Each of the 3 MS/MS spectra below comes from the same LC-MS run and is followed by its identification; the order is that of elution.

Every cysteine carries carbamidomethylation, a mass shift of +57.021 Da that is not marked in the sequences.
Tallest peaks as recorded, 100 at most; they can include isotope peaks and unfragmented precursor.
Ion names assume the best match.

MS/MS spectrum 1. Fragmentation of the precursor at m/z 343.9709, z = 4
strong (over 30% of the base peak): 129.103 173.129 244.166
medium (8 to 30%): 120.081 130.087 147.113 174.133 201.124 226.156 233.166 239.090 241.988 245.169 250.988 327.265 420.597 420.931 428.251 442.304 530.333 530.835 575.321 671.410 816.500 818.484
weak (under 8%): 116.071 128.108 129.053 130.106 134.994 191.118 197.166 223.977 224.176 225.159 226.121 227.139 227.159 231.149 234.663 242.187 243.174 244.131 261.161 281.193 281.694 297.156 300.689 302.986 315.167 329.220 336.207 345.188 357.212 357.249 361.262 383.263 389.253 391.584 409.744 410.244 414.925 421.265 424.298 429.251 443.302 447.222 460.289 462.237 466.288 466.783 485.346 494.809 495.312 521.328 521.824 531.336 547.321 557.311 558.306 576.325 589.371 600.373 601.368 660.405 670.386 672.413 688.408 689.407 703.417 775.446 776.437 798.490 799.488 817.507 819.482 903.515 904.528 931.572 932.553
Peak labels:
120.081 → imm(F)
129.103 → y1-H2O
130.087 → y1-NH3
130.106 → y1-H2O 13C
147.113 → y1
173.129 → a2
174.133 → a2 13C
201.124 → b2
226.156 → y2-H2O
227.139 → y2-NH3
227.159 → y2-H2O 13C
233.166 → int LF-CO
234.663 → y4-NH3++
242.187 → int IK
243.174 → y4++
244.131 → int DK
244.166 → y2
245.169 → y2 13C
261.161 → int LF
300.689 → y5++
315.167 → int ADK
329.220 → int SIK
336.207 → y6++
357.212 → int DKI
357.249 → y3
389.253 → int KLF
391.584 → y10+++
409.744 → y7++
410.244 → y7++ 13C
420.597 → y11+++
420.931 → y11+++ 13C
421.265 → y11+++ 13C2
424.298 → b4-H2O
428.251 → int ADKI
429.251 → int ADKI 13C
442.304 → b4
447.222 → int LFAD
462.237 → int FADK
466.288 → y8++
485.346 → y4
521.328 → y9-H2O++
521.824 → y9-NH3++
530.333 → y9++
530.835 → y9++ 13C
531.336 → y9++ 13C2
600.373 → y5
671.410 → y6
672.413 → y6 13C
818.484 → y7
819.482 → y7 13C
931.572 → y8
First choice: ISIKLFADKIPK
Assignment confidence: confident
Precursor mass error: +4.0 ppm
Backbone bonds with an ion: 11 of 11

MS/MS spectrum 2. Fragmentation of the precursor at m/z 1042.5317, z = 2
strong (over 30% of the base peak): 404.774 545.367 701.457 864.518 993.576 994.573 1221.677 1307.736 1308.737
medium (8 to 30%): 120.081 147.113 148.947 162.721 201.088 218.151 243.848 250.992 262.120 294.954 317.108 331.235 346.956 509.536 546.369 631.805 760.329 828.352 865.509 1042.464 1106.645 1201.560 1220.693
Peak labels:
120.081 → imm(F)
147.113 → y1
201.088 → b2
218.151 → y2
262.120 → int FN
317.108 → int NSD
331.235 → y3
545.367 → y5
546.369 → y5 13C
701.457 → y7
864.518 → y8
993.576 → y9
994.573 → y9 13C
1106.645 → y10
1220.693 → y11
1307.736 → y12
1308.737 → y12 13C
First choice: EAFNSDLSNIEYGVTILAK
Assignment confidence: confident
Precursor mass error: +0.7 ppm
Backbone bonds with an ion: 11 of 18

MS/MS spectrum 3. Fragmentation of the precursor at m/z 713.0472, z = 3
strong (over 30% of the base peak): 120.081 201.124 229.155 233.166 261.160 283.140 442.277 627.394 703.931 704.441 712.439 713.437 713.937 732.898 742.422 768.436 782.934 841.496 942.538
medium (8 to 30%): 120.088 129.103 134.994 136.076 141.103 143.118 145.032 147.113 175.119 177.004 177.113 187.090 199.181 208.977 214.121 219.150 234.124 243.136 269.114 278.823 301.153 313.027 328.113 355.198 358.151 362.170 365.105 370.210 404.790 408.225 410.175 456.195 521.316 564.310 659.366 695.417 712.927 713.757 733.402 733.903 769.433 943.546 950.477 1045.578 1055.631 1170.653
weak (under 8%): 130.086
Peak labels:
120.081 → imm(F)
175.119 → y1
283.140 → int VNS-H2O
301.153 → int VNS
410.175 → int FFD
442.277 → y4
627.394 → y6
659.366 → y12++
732.898 → y13++
733.402 → y13++ 13C
733.903 → y13++ 13C2
742.422 → y7
841.496 → y8
942.538 → y9
943.546 → y9 13C
1055.631 → y10
1170.653 → y11
First choice: [+43.0058]-MVNSVVFFDITVDGKPLGR
Assignment confidence: confident
Precursor mass error: +7.5 ppm
Backbone bonds with an ion: 10 of 18

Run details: The origin of the sample is Homo sapiens. Peptides were produced with trypsin as the protease. Fragmentation was carried out by HCD.